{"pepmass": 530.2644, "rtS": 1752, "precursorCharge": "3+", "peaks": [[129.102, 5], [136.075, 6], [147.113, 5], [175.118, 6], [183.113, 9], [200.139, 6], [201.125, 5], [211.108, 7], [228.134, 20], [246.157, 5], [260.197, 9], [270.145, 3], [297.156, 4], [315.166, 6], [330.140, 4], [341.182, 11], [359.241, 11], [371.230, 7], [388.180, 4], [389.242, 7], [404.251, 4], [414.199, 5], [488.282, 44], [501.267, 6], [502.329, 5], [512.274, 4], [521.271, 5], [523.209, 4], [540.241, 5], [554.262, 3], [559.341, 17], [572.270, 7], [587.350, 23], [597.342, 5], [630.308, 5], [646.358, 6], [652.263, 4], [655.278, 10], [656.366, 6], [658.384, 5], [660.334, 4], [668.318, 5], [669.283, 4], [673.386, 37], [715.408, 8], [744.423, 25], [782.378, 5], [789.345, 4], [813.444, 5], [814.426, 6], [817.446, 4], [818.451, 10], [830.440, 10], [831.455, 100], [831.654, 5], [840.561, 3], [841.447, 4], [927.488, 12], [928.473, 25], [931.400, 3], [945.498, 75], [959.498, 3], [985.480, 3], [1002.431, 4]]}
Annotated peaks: [(175.118, "y1 +R"), (246.157, "y2 +A"), (359.241, "y3 +I"), (488.282, "y4 +E"), (587.350, "y5 +V"), (658.384, "y6 +A"), (715.408, "y7 +G"), (830.440, "y8 +N[Deamidated]"), (388.180, "b4"), (501.267, "b5 +I"), (630.308, "b6 +E"), (931.400, "b9 +EN[Deamidated]G"), (1002.431, "b10 +A"), (228.134, "internal-GAV")]
Putative peptide: GKSDIEEN[Deamidated]GAVEIAR (prob. 99%)
Mods: deamidation on N8; Precursor error: -1.7 ppm; Matched intensity: 23%; Species: Rattus norvegicus; Order not shown by the fragments: G1-D4

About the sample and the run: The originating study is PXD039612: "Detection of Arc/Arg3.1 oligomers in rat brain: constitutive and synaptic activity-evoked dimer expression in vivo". The sample was obtained from Rattus norvegicus. The digesting enzyme was trypsin. Fragmentation was carried out by HCD, with Orbitrap Exploris 480 as the instrument.